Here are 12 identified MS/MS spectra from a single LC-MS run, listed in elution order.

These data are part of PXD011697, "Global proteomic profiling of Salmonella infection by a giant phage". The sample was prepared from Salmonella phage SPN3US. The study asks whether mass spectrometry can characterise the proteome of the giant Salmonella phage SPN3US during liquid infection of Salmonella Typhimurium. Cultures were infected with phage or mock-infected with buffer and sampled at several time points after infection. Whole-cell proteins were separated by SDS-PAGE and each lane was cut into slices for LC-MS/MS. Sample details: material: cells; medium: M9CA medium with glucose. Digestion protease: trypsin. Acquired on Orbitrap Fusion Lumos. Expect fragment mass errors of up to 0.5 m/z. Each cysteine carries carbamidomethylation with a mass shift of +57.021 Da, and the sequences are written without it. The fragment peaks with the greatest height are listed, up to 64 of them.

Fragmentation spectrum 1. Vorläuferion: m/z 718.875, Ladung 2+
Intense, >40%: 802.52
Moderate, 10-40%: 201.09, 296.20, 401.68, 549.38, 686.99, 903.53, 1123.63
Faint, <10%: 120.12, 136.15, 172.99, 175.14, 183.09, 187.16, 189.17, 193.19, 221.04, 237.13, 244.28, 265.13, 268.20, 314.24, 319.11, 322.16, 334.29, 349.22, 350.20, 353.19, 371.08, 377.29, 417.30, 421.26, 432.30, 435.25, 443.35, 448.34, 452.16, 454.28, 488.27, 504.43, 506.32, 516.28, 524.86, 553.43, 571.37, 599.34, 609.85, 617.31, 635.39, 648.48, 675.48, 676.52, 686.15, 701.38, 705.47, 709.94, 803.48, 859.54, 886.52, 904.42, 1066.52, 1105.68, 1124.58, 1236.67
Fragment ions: {"y1+ +R": 175.14, "y3+ +SS": 349.22, "y4+ +V": 448.34, "y5+ +T": 549.38, "y6+ +V": 648.48, "y7+ +G": 705.47, "y8+ +P": 802.52, "y8++": 401.68, "y9+ +T": 903.53, "y10+ +Y": 1066.52, "y11+ +G": 1123.63, "y12+ +L": 1236.67, "b2+ +EA": 201.09, "b3+ +L": 314.24, "b6+ +GYT": 635.39, "y2-H2O+": 244.28, "y9-NH3+": 886.52, "y11-H2O+": 1105.68, "b2-H2O+": 183.09, "b3-H2O+": 296.20, "b4-H2O+": 353.19, "b5-H2O+": 516.28, "b6-H2O+": 617.31, "a5+": 506.32, "prec-H2O++": 709.94, "imm(Y)": 136.15, "y8+ M+1": 803.48, "y9+ M+1": 904.42, "y11+ M+1": 1124.58}
Putative IDs:
- EALGYTPGVTVSSR	0.99
Precursor neutral mass: 1435.735 Da
Stretches of unproven order: E1-A2

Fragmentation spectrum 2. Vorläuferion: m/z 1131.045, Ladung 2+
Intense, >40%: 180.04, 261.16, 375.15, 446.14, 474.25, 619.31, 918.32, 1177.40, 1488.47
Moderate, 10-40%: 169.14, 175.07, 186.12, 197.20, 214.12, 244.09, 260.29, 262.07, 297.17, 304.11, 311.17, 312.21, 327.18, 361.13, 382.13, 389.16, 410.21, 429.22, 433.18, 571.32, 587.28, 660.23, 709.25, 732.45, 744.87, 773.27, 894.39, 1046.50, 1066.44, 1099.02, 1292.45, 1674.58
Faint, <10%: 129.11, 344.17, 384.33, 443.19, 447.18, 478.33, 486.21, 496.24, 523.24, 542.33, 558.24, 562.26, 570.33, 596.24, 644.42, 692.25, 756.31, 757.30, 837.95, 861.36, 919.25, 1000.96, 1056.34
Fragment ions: {"y1+ +R": 175.07, "y2+ +E": 304.11, "y3+ +E": 433.18, "y4+ +E": 562.26, "y5+ +G": 619.31, "y6+ +I": 732.45, "y7+ +E": 861.36, "y8+ +G": 918.32, "y9+ +K": 1046.50, "y10+ +M": 1177.40, "y11+ +D": 1292.45, "y13++ +PV": 744.87, "y15++ +GE": 837.95, "y16++ +L": 894.39, "y18++ +NV": 1000.96, "b2+ +IM(ox)": 261.16, "b3+ +N": 375.15, "b4+ +V": 474.25, "b5+ +L": 587.28, "b6+ +G": 644.42, "b7+ +E": 773.27, "b2-NH3+": 244.09, "b5-NH3+": 570.33, "b7-NH3+": 756.31, "b10-H2O+": 1066.44, "a4+": 446.14, "y8+ M+1": 919.25}
Putative IDs:
- IM(ox)NVLGEPVDMKGEIGEEER	0.99
Precursor neutral mass: 2260.075 Da
Stretches of unproven order: I1-M2, P8-V9

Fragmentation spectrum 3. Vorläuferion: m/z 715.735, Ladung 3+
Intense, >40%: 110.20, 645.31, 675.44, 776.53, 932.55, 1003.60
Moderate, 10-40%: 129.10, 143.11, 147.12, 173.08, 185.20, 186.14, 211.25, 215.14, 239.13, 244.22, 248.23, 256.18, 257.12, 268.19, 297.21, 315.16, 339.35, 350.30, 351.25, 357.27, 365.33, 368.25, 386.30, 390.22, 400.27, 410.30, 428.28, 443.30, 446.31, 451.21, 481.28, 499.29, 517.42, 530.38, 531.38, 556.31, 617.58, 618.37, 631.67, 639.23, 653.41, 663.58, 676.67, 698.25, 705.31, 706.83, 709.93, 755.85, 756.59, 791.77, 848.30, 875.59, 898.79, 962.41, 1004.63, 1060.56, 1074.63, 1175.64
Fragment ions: {"y1+ +K": 147.12, "y2+ +T": 248.23, "y4+ +AA": 390.22, "y6+ +ID": 618.37, "y12++": 663.58, "y15++ +AGK": 791.77, "y16++ +L": 848.30, "y17++ +T": 898.79, "y18+++ +H": 645.31, "b3+ +VLH": 350.30, "b4+ +T": 451.21, "y1-H2O+": 129.10, "a2+": 185.20, "prec-H2O+++": 709.93, "imm(H)": 110.20, "b3+ M+1": 351.25}
Putative IDs:
- VLHTLAGKPM(ox)VQHVIDAATK	0.90
Precursor neutral mass: 2144.183 Da
Stretches of unproven order: V1-L2, A6-K8, P9-V14, I15-D16

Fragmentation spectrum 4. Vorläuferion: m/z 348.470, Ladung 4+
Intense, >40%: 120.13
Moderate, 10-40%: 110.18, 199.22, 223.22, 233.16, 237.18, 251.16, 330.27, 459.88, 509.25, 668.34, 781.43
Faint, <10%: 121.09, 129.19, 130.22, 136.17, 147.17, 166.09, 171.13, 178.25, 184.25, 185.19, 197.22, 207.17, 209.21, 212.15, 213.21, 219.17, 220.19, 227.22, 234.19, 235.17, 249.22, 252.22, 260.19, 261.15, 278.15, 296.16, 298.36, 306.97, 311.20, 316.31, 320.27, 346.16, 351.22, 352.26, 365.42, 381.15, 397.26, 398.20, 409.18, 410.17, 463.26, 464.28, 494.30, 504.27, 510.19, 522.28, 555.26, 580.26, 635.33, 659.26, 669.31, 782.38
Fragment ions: {"y1+ +K": 147.17, "y2+ +I": 260.19, "y3+ +H": 397.26, "y3++": 199.22, "y5+ +GT": 555.26, "y6+ +L": 668.34, "y7+ +L": 781.43, "y8++ +H": 459.88, "y9++ +V": 509.25, "b4++": 237.18, "a2+": 233.16, "imm(H)": 110.18, "imm(F)": 120.13, "y6+ M+1": 669.31, "y7+ M+1": 782.38}
Putative IDs:
- FIIVHLLGTHIK	0.99
Precursor neutral mass: 1389.851 Da
Stretches of unproven order: F1-I3, G8-T9

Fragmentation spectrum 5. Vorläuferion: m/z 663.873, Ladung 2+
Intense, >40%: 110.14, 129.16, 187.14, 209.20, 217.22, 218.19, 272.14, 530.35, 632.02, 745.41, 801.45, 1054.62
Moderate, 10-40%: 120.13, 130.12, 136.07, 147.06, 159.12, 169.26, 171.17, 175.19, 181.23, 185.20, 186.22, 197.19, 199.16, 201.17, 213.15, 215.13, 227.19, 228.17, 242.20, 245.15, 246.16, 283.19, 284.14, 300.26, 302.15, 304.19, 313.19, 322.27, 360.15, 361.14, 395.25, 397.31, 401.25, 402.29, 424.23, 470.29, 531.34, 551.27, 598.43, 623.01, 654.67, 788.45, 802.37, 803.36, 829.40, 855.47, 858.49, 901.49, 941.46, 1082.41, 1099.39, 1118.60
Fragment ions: {"y1+ +R": 175.19, "y2+ +P": 272.14, "y6+": 598.43, "y7+ +F": 745.41, "y8+ +L": 858.49, "y10+ +LM(ox)": 1118.60, "b2+ +HA": 209.20, "b3+ +L": 322.27, "b3-H2O+": 304.19, "a2+": 181.23, "prec-H2O++": 654.67, "imm(F)": 120.13}
Putative IDs:
- HALM(ox)LFGGIVPR	0.99
Precursor neutral mass: 1325.731 Da
Stretches of unproven order: H1-A2, G7-V10

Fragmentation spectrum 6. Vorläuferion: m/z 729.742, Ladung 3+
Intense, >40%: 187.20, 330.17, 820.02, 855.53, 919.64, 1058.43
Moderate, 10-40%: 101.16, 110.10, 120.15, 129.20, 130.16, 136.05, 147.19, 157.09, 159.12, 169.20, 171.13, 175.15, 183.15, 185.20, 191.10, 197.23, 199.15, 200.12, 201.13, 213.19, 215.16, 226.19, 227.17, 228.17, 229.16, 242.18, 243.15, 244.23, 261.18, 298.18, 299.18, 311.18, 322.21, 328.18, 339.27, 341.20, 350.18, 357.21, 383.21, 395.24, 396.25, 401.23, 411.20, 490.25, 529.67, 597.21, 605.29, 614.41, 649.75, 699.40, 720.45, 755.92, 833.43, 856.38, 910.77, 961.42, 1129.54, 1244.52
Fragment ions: {"y1+ +R": 175.15, "y3+ +LL": 401.23, "y11++": 614.41, "y12++ +A": 649.75, "y13++ +V": 699.40, "y14++ +I": 755.92, "y15++ +Q": 820.02, "y16++ +A": 855.53, "y17++ +Q": 919.64, "b2+ +YW": 350.18, "y1-H2O+": 157.09, "y3-H2O+": 383.21, "a2+": 322.21, "imm(Y)": 136.05, "imm(W)": 159.12}
Putative IDs:
- YWQAQIVASQGRPSLTLLR	0.99
Precursor neutral mass: 2186.204 Da
Stretches of unproven order: Y1-W2, S9-T16

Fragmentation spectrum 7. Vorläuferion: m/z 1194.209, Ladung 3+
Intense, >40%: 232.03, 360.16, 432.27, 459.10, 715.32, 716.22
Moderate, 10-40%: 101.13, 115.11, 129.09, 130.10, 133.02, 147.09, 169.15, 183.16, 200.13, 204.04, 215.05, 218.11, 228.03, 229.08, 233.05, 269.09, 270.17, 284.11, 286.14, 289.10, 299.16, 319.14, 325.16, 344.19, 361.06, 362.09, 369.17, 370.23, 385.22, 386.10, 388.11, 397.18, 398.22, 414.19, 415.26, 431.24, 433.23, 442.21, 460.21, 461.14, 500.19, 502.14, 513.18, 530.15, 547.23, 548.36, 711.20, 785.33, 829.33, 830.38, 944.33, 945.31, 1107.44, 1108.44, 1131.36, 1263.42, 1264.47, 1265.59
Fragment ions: {"y1+ +K": 147.09, "y2+ +A": 218.11, "y3+ +T": 319.14, "y4+ +L": 432.27, "y5+ +D": 547.23, "y7+ +PA": 715.32, "y8+ +N": 829.33, "y9+ +D": 944.33, "y10+ +Y": 1107.44, "y12+ +GV": 1263.42, "b2+ +AC": 232.03, "b3+ +Q": 360.16, "b4+ +V": 459.10, "b5+ +A": 530.15, "y4-H2O+": 414.19, "b5-NH3+": 513.18, "a2+": 204.04, "a5+": 502.14, "b3+ M+1": 361.06, "y4+ M+1": 433.23, "b4+ M+1": 460.21, "y5+ M+1": 548.36}
Putative IDs:
- ACQVACSEWNDIRDEVGNNVGVYDNPADLTAK	0.90
Precursor neutral mass: 3579.605 Da
Stretches of unproven order: A1-C2, C6-V20, G21-V22, P26-A27

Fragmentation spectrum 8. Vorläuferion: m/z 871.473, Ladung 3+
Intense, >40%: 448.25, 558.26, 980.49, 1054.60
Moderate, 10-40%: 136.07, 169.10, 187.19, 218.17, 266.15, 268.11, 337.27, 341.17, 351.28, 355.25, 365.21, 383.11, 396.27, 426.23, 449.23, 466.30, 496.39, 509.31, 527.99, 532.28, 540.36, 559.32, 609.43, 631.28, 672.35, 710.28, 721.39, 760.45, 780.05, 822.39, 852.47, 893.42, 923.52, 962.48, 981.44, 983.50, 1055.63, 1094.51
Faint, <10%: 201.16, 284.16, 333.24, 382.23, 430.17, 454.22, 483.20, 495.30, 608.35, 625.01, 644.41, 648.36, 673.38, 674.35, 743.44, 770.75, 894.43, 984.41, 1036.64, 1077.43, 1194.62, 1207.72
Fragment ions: {"y2+ +AK": 218.17, "y3+ +D": 333.24, "y6+ +PGA": 558.26, "y7+ +Y": 721.39, "y8+ +T": 822.39, "y9+ +A": 893.42, "y10+ +S": 980.49, "y12+ +TI": 1194.62, "y16++": 780.05, "b5+": 509.31, "b6+ +Y": 672.35, "b9+ +PTI": 983.50, "b10+ +A": 1054.60, "b15++": 760.45, "y2-NH3+": 201.16, "b8-H2O+": 852.47, "b10-H2O+": 1036.64, "a6+": 644.41, "imm(Y)": 136.07, "y6+ M+1": 559.32, "b6+ M+1": 673.38, "y9+ M+1": 894.43, "y10+ M+1": 981.44, "b9+ M+1": 984.41, "b10+ M+1": 1055.63}
Putative IDs:
- LPVAQYPTIAPPAVTISATYPGADAK	0.90
Precursor neutral mass: 2611.397 Da
Stretches of unproven order: L1-Q5, P7-I9, P11-V14, P21-A23, A25-K26

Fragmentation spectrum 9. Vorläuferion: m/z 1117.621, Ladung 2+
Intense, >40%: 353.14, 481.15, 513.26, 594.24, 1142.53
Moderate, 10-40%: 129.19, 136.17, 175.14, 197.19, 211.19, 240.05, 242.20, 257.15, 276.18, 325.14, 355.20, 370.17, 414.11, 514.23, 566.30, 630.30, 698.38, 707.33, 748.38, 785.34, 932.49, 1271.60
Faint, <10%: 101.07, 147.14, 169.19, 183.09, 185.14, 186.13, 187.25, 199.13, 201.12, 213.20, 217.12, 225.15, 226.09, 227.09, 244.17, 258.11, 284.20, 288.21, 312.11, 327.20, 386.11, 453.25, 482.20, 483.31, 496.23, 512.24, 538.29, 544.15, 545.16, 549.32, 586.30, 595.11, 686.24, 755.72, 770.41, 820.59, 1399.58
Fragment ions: {"y1+ +R": 175.14, "y2+ +L": 288.21, "y4+ +PQ": 513.26, "y6+ +GK": 698.38, "y7+ +S": 785.34, "y8+ +F": 932.49, "y10+ +PL": 1142.53, "y11+ +E": 1271.60, "y12+ +Q": 1399.58, "b2+ +(pyro)-QI": 225.15, "b3+ +Q": 353.14, "b4+ +Q": 481.15, "b5+ +L": 594.24, "b6+ +L": 707.33, "y4-NH3+": 496.23, "a2+": 197.19, "a3+": 325.14, "a4+": 453.25, "a5+": 566.30, "b4+ M+1": 482.20, "y4+ M+1": 514.23, "b5+ M+1": 595.11}
Putative IDs:
- (pyro)-QIQQLLQQEPLFSGKPQLR	0.99
Precursor neutral mass: 2233.227 Da
Stretches of unproven order: Q1-I2, P10-L11, G14-K15, P16-Q17

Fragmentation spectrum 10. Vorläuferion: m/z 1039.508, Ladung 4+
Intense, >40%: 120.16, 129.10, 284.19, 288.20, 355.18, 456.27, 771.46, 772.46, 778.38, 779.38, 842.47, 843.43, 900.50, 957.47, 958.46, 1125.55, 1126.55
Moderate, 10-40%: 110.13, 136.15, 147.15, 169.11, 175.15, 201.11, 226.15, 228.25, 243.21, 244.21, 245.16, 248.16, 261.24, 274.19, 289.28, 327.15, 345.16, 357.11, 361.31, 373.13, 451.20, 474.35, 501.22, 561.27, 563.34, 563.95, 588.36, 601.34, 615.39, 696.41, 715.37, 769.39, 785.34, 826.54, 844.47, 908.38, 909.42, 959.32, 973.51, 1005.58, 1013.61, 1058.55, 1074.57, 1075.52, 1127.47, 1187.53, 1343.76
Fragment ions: {"y1+ +R": 175.15, "y2+ +I": 288.20, "y5+ +GTD": 561.27, "y7+ +PL": 771.46, "y8+ +A": 842.47, "y11+ +PAD": 1125.55, "y11++": 563.34, "b3+ +LRG": 327.15, "b4+ +E": 456.27, "b7+ +PSE": 769.39, "b20-H2O++": 1074.57, "y9+ or b9+": 957.47, "b27+++ or b18-H2O++": 973.51, "imm(H)": 110.13, "imm(F)": 120.16, "y7+ M+1": 772.46, "y11+ M+1": 1126.55}
Putative IDs:
- LRGEPSEGMLCSFSELGISDDHSGIIELPADAPLGTDIR	0.90
Precursor neutral mass: 4154.003 Da
Stretches of unproven order: L1-G3, P5-E7, G8-L28, P29-D31, P33-L34, G35-D37

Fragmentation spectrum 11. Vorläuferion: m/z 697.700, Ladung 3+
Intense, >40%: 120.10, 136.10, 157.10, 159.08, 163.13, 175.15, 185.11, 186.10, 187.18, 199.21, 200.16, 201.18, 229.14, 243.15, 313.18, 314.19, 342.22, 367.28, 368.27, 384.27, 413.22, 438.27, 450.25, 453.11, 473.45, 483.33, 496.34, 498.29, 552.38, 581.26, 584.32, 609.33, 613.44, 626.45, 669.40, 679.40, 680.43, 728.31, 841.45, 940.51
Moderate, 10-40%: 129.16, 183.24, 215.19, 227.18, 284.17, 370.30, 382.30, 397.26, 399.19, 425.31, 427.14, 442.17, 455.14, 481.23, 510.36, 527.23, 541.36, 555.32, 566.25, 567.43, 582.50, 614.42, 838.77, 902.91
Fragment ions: {"y1+ +R": 175.15, "y4+ +AGF": 450.25, "y5+ +Y": 613.44, "y6+ +D": 728.31, "y7+ +L": 841.45, "y8+ +V": 940.51, "b2+ +DL": 229.14, "b3+ +I": 342.22, "b4+ +A": 413.22, "b6+ +AG": 541.36, "y1-H2O+": 157.10, "a3+": 314.19, "imm(F)": 120.10, "imm(Y)": 136.10}
Putative IDs:
- DLIAAGVDPADIVLDYAGFR	0.99
Precursor neutral mass: 2090.078 Da
Stretches of unproven order: D1-L2, A5-G6, V7-I12, A17-F19

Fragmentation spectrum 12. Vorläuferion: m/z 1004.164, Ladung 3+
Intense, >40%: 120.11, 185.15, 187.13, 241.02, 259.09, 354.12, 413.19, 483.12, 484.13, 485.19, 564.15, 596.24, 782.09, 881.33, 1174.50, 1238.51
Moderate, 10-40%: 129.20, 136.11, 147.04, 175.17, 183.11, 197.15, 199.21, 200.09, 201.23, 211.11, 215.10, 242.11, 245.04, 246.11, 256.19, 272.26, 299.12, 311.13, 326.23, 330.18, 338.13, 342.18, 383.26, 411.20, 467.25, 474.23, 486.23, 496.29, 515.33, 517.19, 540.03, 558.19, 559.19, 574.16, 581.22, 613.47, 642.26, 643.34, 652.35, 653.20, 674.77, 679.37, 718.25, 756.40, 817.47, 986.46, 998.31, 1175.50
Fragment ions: {"y1+ +R": 175.17, "y2+ +Y": 338.13, "y3+ +E": 467.25, "y4+ +P": 564.15, "y7+ +VAM(ox)": 881.33, "y10+ +PFL": 1238.51, "b3+ +(pyro)-QIE": 354.12, "b4+ +E": 483.12, "b5+ +L": 596.24, "b6+ +G": 653.20, "prec-H2O+++": 998.31, "imm(F)": 120.11, "imm(Y)": 136.11}
Putative IDs:
- (pyro)-QIEELGEFQFANAALQPFLVAM(ox)PEYR	0.90
Protein: Uncharacterized protein (SPN3US_0024, G5DEB7)
Organism: Salmonella phage
Precursor neutral mass: 3009.470 Da
Stretches of unproven order: Q1-E3, E7-Q16, P17-L19, V20-M22